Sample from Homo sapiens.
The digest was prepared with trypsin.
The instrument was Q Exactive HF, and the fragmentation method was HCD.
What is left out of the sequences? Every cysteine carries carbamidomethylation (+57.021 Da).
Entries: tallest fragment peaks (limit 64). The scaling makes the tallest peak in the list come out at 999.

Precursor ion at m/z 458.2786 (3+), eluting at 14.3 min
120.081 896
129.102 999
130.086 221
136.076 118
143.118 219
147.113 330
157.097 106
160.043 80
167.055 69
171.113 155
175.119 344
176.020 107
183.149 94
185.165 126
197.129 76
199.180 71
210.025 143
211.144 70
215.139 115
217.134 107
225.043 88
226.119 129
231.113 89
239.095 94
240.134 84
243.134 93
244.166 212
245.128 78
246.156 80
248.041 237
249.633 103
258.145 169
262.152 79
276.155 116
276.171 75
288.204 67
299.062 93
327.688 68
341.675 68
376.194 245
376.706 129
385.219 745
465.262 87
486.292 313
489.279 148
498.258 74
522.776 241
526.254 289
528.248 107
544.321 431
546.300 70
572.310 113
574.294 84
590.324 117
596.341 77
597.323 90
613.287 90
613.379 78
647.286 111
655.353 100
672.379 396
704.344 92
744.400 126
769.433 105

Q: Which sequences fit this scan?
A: FKELLKQPLEK (prob. 99%)

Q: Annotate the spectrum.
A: 129.102 -> y1-H2O; 120.081 -> imm F; 147.113 -> y1; 486.292 -> y4; 130.086 -> y1-NH3; 258.145 -> y2-H2O; 276.155 -> y2; 597.323 -> y5-NH3; 613.379 -> y10++; 596.341 -> y5-H2O; 276.171 -> b2

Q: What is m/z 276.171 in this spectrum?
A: m/z 276.171 represents b2, namely the first 2 residues (FK), charge 1+.

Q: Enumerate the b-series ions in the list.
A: b2.

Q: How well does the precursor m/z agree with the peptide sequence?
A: The mass error is +1.0 ppm, as the calculated m/z is 458.2781.